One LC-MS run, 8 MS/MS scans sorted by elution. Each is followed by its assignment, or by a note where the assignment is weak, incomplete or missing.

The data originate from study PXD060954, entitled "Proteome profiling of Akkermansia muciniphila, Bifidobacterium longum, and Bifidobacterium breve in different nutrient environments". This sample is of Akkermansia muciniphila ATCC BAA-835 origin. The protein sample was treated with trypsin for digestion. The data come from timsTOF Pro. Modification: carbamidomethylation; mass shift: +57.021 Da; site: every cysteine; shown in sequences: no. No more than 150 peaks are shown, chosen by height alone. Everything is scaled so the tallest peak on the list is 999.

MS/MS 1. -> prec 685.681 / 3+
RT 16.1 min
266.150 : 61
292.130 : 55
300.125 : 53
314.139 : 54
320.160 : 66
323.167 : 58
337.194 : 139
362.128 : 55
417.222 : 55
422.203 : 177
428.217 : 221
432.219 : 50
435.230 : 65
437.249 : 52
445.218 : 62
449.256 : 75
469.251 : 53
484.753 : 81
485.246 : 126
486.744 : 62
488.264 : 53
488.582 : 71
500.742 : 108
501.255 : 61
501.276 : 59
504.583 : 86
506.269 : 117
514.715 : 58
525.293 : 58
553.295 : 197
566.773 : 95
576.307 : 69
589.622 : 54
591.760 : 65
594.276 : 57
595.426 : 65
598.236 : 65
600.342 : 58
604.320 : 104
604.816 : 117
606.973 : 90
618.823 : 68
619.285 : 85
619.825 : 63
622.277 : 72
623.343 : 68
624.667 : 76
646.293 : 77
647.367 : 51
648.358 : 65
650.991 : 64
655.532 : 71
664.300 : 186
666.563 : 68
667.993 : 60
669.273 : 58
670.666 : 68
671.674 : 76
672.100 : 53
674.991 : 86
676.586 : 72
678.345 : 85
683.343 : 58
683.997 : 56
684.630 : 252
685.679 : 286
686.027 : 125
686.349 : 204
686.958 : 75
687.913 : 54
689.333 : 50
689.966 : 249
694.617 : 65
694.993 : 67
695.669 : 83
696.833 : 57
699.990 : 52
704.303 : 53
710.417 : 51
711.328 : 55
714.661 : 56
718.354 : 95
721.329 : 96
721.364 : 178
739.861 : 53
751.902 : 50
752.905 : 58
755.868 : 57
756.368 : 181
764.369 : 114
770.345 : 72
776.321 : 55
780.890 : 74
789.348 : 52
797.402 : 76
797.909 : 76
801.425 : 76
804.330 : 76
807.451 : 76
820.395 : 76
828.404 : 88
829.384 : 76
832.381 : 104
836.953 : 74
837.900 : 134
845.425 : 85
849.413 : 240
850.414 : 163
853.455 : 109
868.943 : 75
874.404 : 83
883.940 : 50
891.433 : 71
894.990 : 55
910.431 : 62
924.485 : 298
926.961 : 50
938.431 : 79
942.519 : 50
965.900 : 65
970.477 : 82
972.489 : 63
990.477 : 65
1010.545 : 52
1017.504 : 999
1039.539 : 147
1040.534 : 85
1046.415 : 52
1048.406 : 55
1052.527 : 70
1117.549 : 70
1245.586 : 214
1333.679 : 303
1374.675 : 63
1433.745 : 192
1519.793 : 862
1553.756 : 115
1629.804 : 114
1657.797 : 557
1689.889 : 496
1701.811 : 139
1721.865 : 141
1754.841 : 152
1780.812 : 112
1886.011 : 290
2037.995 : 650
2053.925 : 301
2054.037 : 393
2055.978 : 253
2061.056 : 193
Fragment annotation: [(417.22, "b4-H2O"), (435.23, "b4"), (500.74, "y9-NH3^2+"), (622.28, "y5"), (685.68, "precursor^3+"), (721.36, "y6"), (832.38, "y7-NH3"), (849.41, "y7"), (850.41, "y7 isotope"), (853.46, "b8"), (924.49, "b9"), (970.48, "y18-H2O^2+"), (1017.50, "y9"), (1433.75, "b14"), (1721.87, "y16")]
Assignment: PVHTVVGYANPAQVMQDTK
Probability: 0.90
Runners-up: -
Modified residues: none | Elemental formula: C90H143N25O28S | Calculated mass: 2054.0255 Da | Stretches of unproven order: P1-H3, V5-Y8, P11-A12, M15-K19

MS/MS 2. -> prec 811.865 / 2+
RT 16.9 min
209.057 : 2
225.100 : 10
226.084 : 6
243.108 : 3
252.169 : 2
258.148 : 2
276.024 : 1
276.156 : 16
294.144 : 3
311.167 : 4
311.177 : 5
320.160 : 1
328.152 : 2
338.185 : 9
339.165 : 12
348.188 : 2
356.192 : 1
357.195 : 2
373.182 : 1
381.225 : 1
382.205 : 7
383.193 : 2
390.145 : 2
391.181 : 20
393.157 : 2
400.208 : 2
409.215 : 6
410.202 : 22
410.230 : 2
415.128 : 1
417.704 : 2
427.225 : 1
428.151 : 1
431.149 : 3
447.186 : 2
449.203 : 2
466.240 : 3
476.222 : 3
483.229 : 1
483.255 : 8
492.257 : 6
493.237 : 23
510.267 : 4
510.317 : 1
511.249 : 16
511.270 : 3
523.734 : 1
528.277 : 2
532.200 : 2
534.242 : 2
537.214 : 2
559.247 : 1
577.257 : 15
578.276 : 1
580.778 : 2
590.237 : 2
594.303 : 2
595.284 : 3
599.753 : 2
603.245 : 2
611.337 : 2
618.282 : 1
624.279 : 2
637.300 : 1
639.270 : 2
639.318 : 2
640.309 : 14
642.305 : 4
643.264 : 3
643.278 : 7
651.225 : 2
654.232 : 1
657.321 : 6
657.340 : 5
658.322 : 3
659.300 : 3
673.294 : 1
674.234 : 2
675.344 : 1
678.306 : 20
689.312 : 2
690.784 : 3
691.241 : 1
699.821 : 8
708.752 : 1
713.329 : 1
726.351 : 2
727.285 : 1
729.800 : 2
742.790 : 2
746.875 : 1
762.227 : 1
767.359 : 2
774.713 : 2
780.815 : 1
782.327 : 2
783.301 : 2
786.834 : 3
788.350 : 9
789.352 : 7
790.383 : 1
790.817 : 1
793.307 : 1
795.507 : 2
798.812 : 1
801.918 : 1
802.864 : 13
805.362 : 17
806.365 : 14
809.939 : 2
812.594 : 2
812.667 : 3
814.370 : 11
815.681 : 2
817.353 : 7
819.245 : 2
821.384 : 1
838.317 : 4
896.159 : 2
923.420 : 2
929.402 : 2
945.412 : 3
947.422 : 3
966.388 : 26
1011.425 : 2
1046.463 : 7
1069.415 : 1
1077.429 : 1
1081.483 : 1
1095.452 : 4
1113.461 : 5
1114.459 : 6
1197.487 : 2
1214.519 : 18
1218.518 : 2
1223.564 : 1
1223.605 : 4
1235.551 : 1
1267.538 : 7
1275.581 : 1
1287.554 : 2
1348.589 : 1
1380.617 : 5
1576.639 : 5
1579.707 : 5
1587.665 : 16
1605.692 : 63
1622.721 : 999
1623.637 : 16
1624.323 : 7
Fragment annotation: [(225.10, "b2-H2O"), (226.08, "b2-NH3"), (243.11, "b2"), (258.15, "y2-H2O"), (276.16, "y2"), (338.19, "b3-H2O"), (339.17, "b3-NH3"), (356.19, "b3"), (391.18, "y3"), (409.22, "b4-H2O"), (410.20, "b4-NH3"), (427.23, "b4"), (492.26, "b5-H2O"), (493.24, "b5-NH3"), (510.27, "b5"), (511.27, "b5 isotope"), (559.25, "y4-H2O"), (577.26, "y4"), (590.24, "y9-NH3^2+"), (639.32, "b6-H2O"), (640.31, "b6-NH3"), (657.34, "b6"), (678.31, "y5"), (788.35, "y6-H2O"), (789.35, "y6-H2O isotope"), (802.86, "precursor-H2O^2+"), (817.35, "b7"), (945.41, "b8"), (966.39, "y7"), (1046.46, "b9"), (1095.45, "y8-H2O"), (1113.46, "y8"), (1114.46, "y8 isotope"), (1214.52, "b10-H2O"), (1267.54, "y10"), (1380.62, "y11"), (1622.72, "precursor")]
Assignment: QNLAT[Dehydrated]FCQTWDEK
Probability: 0.40
Runners-up: -

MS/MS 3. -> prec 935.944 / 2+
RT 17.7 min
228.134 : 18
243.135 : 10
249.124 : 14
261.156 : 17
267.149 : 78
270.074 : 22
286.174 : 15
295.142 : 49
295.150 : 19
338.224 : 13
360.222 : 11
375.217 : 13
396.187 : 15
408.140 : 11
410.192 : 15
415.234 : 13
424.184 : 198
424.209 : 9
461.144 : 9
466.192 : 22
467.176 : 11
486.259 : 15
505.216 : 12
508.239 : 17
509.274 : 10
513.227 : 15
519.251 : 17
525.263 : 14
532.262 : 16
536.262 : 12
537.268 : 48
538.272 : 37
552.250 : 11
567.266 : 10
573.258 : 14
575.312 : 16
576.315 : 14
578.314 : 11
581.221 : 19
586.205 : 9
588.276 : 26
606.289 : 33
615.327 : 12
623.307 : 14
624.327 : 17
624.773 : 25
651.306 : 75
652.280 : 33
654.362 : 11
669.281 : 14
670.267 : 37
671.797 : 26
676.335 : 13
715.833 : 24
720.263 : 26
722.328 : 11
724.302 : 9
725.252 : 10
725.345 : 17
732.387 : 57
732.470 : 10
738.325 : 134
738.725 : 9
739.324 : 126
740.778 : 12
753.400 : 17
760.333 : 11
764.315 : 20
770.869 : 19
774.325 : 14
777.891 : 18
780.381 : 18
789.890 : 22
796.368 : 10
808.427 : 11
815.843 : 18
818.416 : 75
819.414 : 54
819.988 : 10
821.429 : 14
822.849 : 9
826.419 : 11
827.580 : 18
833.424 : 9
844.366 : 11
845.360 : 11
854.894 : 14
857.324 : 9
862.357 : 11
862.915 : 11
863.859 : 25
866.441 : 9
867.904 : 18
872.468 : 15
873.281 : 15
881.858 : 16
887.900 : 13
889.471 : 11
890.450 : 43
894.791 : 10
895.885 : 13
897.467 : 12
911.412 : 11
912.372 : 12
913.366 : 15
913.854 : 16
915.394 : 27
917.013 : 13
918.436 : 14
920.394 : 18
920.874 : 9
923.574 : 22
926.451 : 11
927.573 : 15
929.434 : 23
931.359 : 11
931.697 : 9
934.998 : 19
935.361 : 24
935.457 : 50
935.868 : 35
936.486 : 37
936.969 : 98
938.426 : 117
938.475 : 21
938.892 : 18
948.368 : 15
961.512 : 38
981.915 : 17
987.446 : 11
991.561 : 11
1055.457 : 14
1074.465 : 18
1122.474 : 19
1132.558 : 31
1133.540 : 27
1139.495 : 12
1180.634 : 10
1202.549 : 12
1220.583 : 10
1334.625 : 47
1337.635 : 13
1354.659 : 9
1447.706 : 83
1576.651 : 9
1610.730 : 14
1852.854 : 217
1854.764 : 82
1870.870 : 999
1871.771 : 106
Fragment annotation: [(261.16, "y3"), (267.15, "a2"), (295.14, "b2"), (360.22, "y4"), (396.19, "a3"), (424.18, "b3"), (509.27, "a4"), (519.25, "b4-H2O"), (537.27, "b4"), (567.27, "y13^2+"), (651.31, "b5"), (715.83, "y16-NH3^2+"), (732.39, "y8"), (890.45, "y10"), (961.51, "y11"), (1122.47, "b11-NH3"), (1133.54, "y13"), (1139.50, "b11"), (1202.55, "y14-H2O"), (1220.58, "y14"), (1334.63, "y15"), (1447.71, "y16"), (1610.73, "b16"), (1870.87, "precursor")]
Assignment: FFELNSGDAASGVN[Deamidated]TVGGK
Probability: 0.50
Runners-up: -

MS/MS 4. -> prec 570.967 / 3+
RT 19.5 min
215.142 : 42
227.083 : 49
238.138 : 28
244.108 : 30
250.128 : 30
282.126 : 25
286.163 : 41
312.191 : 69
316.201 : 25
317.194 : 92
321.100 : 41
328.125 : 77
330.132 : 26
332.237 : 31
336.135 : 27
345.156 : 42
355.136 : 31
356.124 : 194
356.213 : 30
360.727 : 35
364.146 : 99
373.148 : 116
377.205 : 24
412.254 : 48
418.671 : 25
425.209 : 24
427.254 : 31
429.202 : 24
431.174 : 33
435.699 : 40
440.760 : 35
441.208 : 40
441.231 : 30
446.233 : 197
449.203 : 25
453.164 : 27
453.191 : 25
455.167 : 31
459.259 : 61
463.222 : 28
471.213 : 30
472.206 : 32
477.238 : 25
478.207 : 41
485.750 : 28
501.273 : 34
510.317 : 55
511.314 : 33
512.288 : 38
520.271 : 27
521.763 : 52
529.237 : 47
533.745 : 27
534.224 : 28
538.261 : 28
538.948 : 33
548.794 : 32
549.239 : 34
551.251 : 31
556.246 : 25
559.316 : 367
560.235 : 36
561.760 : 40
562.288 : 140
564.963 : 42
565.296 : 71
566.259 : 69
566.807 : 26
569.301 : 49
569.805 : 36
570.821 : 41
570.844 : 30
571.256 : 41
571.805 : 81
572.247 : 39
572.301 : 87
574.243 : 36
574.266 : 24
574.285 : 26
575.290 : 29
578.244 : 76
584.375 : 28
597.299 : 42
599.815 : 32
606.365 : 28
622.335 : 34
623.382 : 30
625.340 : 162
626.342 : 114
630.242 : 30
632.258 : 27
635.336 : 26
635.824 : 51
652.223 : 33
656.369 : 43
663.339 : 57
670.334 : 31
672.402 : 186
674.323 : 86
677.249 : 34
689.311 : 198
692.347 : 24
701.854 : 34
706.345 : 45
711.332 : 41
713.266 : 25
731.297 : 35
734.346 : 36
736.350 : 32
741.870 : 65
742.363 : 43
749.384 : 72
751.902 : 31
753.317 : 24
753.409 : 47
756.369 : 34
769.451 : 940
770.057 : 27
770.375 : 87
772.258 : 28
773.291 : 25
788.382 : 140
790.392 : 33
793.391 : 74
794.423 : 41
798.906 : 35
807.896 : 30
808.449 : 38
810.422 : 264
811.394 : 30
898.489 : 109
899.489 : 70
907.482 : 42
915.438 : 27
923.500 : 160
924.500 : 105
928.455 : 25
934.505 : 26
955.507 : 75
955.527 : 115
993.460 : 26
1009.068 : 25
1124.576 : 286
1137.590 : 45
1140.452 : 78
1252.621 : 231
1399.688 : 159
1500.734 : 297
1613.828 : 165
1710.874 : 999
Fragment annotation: [(312.19, "b3"), (377.21, "y6^2+"), (459.26, "b4"), (510.32, "y4"), (564.96, "precursor-H2O^3+"), (565.30, "precursor-NH3^3+"), (569.30, "y10^2+"), (569.81, "y10^2+ isotope"), (574.29, "b5"), (625.34, "y5"), (626.34, "y5 isotope"), (689.31, "b6"), (741.87, "y13-H2O^2+"), (753.41, "y6"), (770.38, "b7-H2O"), (788.38, "b7"), (793.39, "y7-NH3"), (798.91, "y14-NH3^2+"), (810.42, "y7"), (923.50, "y8"), (924.50, "y8 isotope"), (1137.59, "y10"), (1252.62, "y11"), (1399.69, "y12"), (1500.73, "y13"), (1613.83, "y14"), (1710.87, "precursor")]
Assignment: PLTFDDVLGQDHVVR
Probability: 0.99
Runners-up: -
Modified residues: none | Elemental formula: C76H119N21O24 | Calculated mass: 1709.8737 Da | Stretches of unproven order: H12-R15

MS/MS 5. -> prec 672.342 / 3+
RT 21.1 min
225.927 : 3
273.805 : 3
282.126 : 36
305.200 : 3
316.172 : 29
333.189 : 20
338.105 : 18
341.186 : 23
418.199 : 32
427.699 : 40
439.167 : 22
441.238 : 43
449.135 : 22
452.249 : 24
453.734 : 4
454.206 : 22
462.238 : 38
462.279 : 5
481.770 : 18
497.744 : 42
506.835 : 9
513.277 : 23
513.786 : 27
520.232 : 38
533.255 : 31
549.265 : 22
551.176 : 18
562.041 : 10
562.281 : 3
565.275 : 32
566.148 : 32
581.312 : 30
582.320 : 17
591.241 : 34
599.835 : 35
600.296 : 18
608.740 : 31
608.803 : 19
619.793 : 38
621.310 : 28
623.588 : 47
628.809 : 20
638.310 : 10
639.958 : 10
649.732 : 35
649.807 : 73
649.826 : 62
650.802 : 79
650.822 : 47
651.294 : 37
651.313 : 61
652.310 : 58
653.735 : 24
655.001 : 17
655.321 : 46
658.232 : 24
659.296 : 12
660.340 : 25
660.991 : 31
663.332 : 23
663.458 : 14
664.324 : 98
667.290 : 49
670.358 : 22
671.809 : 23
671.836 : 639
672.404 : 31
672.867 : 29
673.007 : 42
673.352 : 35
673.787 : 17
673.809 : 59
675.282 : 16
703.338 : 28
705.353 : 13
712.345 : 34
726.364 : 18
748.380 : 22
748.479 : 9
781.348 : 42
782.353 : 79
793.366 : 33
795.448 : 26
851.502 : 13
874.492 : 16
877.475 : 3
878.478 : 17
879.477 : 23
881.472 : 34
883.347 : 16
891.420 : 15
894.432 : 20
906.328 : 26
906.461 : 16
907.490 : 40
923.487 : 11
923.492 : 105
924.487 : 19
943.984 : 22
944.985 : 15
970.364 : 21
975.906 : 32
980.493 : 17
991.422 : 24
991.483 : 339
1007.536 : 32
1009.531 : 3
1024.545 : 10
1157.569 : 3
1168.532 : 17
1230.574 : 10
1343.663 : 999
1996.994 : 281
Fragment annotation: [(333.19, "y2"), (341.19, "b6^2+"), (453.73, "b8-NH3^2+"), (462.24, "y3"), (781.35, "y5"), (894.43, "y6"), (906.46, "b8-NH3"), (923.49, "b8"), (924.49, "b8 isotope"), (943.98, "y15^2+"), (991.48, "y7"), (1024.55, "b9")]
Assignment: QALRPDLETPIEW[Trp->Kynurenin]EWK
Probability: 0.35
Runners-up: -

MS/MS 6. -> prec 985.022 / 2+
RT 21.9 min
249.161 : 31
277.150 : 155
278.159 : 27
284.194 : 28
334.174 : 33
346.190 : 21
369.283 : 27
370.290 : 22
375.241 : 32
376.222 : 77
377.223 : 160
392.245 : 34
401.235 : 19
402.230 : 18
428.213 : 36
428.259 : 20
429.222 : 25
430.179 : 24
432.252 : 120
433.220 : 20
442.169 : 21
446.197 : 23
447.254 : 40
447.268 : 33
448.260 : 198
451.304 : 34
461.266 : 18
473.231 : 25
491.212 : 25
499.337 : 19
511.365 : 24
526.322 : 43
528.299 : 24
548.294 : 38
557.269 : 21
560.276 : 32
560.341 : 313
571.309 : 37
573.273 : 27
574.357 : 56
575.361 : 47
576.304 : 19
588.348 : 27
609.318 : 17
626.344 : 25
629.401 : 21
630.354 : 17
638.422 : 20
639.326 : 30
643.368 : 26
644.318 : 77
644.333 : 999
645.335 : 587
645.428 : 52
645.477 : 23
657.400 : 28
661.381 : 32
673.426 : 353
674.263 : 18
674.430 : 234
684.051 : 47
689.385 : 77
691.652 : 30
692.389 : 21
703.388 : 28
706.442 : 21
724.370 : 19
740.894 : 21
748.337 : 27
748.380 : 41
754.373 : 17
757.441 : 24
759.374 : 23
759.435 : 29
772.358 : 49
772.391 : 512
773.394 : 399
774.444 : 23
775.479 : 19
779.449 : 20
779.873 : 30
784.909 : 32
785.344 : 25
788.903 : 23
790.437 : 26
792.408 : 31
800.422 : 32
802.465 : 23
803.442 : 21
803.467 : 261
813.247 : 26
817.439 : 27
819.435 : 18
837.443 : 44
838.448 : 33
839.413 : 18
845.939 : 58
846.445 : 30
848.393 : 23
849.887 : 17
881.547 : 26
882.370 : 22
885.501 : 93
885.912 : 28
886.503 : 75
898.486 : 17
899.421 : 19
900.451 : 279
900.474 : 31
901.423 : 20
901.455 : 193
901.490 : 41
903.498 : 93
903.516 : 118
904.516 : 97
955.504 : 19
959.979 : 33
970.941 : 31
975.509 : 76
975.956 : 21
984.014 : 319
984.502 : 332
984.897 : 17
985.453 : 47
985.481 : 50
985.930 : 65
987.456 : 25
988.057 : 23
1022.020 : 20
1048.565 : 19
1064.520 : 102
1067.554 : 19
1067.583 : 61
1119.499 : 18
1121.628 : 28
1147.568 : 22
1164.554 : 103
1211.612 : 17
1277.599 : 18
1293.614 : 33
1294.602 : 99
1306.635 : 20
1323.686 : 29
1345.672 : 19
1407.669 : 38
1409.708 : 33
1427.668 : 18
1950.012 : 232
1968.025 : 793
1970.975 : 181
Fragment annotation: [(249.16, "a2"), (277.15, "b2"), (284.19, "internal-VAL"), (334.17, "internal-YVA"), (376.22, "b3"), (432.25, "y4"), (447.25, "b4"), (560.34, "b5"), (644.33, "y6"), (645.34, "y6 isotope"), (645.43, "a6"), (673.43, "b6"), (674.43, "b6 isotope"), (754.37, "y7-H2O"), (772.39, "y7"), (773.39, "y7 isotope"), (802.47, "b7"), (803.47, "b7 isotope"), (885.50, "b8-H2O"), (886.50, "b8-H2O isotope"), (900.45, "y8"), (901.46, "y8 isotope"), (903.52, "b8"), (904.52, "b8 isotope"), (1048.57, "b9-H2O"), (1164.55, "y10"), (1293.61, "y11")]
Assignment: LYVALLETYQQPDGSIR as its M+3 isotope
Probability: 0.99
Runners-up: -
Modified residues: none | Elemental formula: C89H140N22O28 | Calculated mass: 1965.0207 Da | Stretches of unproven order: L1-Y2, P12-D13, G14-R17

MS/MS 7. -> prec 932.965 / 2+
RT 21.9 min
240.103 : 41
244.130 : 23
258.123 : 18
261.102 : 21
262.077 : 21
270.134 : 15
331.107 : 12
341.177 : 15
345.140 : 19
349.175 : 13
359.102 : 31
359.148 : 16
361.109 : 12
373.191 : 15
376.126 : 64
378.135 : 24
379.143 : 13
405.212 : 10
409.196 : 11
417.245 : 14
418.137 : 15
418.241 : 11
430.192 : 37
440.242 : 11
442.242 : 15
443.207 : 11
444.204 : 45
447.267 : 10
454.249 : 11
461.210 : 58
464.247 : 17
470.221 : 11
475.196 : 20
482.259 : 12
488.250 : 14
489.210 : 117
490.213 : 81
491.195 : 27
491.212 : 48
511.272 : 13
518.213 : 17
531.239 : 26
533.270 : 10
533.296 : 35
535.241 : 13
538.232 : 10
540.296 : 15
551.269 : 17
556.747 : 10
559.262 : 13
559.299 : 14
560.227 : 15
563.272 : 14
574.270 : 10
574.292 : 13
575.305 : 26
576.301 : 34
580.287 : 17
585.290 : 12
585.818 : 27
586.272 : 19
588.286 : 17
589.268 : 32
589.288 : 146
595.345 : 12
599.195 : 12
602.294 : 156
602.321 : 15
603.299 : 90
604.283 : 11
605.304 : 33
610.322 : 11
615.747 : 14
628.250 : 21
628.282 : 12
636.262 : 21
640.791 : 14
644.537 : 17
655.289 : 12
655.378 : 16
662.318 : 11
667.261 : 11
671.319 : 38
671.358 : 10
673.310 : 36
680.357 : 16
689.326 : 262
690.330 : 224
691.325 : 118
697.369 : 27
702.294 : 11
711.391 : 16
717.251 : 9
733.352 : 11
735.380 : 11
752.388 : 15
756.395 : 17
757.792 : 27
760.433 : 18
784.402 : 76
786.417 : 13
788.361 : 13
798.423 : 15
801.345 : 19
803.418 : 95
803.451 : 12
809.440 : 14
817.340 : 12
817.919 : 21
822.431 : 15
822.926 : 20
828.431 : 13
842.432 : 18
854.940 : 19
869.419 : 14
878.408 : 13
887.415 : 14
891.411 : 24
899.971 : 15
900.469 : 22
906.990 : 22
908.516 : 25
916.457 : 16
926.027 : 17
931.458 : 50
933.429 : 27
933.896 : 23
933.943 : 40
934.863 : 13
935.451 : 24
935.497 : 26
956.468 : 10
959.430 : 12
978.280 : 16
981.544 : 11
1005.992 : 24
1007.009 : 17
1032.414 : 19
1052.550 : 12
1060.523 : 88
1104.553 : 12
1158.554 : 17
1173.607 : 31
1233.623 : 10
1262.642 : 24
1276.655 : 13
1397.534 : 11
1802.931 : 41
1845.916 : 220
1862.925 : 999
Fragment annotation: [(359.10, "b3-NH3"), (376.13, "b3"), (417.25, "y3"), (489.21, "b4"), (490.21, "b4 isotope"), (491.21, "b4 2nd isotope"), (589.29, "y5"), (602.29, "b5"), (603.30, "b5 isotope"), (671.32, "b6-H2O"), (673.31, "y6-NH3"), (689.33, "b6"), (690.33, "b6 isotope"), (784.40, "b7-H2O"), (803.42, "y7"), (1060.52, "y9"), (1173.61, "y10")]
Assignment: M[Oxidation]NNLLSIEQLTGDEIR as its M+3 isotope
Probability: 0.90
Runners-up: -
Modified residues: oxidation on M1 | Elemental formula: C77H132N22O29S | Calculated mass: 1860.9251 Da | Stretches of unproven order: M1-N3, E8-Q9, L10-T11, G12-D13, E14-R16

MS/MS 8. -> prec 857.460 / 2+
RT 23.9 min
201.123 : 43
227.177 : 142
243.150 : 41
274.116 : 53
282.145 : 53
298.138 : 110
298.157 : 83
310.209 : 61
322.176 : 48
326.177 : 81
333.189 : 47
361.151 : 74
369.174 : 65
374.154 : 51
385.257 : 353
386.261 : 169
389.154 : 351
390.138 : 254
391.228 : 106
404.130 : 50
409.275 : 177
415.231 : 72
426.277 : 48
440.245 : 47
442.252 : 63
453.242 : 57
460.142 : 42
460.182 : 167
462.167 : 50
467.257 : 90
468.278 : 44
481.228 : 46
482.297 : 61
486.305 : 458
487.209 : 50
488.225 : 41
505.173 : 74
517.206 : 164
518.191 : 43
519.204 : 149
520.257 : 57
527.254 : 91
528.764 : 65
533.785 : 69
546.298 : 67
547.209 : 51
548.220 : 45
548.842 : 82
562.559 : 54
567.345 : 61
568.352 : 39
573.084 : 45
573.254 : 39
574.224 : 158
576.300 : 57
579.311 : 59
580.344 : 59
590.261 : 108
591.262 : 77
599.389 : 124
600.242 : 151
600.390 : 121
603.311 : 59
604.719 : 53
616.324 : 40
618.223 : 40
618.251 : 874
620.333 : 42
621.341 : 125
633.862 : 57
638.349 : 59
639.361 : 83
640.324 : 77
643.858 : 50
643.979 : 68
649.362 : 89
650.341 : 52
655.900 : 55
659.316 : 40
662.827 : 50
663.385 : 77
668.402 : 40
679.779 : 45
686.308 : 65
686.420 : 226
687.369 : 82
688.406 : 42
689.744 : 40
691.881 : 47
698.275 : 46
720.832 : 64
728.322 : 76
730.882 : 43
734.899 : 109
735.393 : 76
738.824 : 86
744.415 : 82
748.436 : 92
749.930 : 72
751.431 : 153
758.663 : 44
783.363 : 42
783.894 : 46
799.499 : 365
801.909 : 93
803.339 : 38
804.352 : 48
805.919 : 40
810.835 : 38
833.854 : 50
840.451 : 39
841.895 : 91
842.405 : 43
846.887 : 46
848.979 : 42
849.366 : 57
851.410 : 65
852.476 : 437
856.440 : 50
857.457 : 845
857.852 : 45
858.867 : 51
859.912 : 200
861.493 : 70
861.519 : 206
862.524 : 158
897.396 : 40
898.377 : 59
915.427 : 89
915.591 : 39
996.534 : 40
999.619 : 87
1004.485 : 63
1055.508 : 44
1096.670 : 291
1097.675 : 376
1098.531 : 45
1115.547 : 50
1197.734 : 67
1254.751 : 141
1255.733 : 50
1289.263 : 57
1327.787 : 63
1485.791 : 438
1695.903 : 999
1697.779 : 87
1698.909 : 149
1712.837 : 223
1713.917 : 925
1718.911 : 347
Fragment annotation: [(201.12, "a2"), (361.15, "a3"), (385.26, "y3"), (386.26, "y3 isotope"), (389.15, "b3"), (460.18, "b4"), (486.31, "y4"), (517.21, "b5"), (548.84, "y10^2+"), (590.26, "a6"), (591.26, "a6 isotope"), (599.39, "y5"), (600.24, "b6-H2O"), (618.25, "b6"), (663.39, "y13^2+"), (668.40, "y6-H2O"), (686.42, "y6"), (734.90, "y14-NH3^2+"), (799.50, "y7"), (915.43, "b9"), (1096.67, "y10"), (1097.68, "y10 isotope"), (1115.55, "b11"), (1197.73, "y11"), (1254.75, "y12"), (1485.79, "y14"), (1713.92, "precursor")]
Assignment: DICAGTP[Oxidation]ALLSITPLR
Probability: 0.55
Runners-up: -